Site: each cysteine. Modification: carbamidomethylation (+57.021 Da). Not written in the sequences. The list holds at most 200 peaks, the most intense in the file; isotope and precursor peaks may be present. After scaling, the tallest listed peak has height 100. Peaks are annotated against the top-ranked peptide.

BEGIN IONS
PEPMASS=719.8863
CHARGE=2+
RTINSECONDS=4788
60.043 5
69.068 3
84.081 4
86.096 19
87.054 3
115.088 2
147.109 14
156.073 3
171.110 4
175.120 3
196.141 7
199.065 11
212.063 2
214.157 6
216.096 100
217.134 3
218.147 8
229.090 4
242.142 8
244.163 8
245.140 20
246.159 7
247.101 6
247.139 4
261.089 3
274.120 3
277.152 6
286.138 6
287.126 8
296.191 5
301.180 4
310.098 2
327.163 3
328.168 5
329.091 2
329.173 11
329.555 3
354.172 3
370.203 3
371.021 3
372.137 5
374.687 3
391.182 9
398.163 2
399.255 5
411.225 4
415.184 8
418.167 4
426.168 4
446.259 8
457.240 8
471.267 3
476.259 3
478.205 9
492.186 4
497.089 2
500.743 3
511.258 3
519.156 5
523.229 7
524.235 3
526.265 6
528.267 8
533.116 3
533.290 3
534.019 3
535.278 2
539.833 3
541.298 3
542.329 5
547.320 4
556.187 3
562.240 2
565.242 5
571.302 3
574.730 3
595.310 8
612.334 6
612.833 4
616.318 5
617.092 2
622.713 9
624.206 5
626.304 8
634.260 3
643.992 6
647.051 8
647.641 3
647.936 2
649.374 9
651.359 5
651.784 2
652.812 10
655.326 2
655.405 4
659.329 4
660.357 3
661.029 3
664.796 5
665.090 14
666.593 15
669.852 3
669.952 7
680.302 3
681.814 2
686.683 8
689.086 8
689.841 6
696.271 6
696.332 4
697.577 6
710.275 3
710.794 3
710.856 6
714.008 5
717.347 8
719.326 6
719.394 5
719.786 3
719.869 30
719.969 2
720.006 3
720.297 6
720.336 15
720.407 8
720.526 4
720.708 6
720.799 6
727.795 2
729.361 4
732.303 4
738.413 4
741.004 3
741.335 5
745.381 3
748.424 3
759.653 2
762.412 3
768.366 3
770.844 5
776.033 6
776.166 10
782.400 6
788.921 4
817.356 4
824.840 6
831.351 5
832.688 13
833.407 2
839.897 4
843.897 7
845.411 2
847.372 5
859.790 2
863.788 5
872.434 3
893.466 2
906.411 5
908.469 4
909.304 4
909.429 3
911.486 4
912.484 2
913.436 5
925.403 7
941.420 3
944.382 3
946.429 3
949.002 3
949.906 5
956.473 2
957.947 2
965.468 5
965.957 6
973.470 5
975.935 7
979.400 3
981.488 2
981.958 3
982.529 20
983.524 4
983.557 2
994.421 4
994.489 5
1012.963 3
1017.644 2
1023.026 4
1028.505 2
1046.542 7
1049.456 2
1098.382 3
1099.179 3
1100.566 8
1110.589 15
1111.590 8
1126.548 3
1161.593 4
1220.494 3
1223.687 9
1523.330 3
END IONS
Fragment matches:
- 60.043: a1
- 86.096: L/I immonium
- 175.120: y1
- 216.096: b2
- 301.180: a3
- 370.203: internal QIQ
- 457.240: b4
- 528.267: b5
- 612.334: y10^2
- 612.833: y10^2 isotope
- 649.374: y5
- 748.424: y6
- 893.466: y7-H2O
- 911.486: y7
- 912.484: y7 isotope
- 982.529: y8
- 983.524: y8 isotope
- 1110.589: y9
- 1111.590: y9 isotope
- 1223.687: y10
Sequence: SQIQAYVFDVIR [probable]
Modified residues: none; Molecular formula: C66H103N17O19; Calculated mass: 1437.7616 Da; Error: -2.5 ppm; Bonds covered: 7 of 11; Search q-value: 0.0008; Neutral mass: 1437.758 Da; Residues the ladder does not order: S1-Q2, F8-I11

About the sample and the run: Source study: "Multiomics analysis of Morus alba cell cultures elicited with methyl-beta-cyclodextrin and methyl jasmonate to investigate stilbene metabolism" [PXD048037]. The sample was taken from Morus alba. Experimental condition: material: suspension culture cells; extract: total protein, phenol extraction, tryptic digest; time: 24 h. The protein sample was treated with trypsin for digestion. The spectra come from 6550 iFunnel Q-TOF LC/MS, and fragmentation was by CID.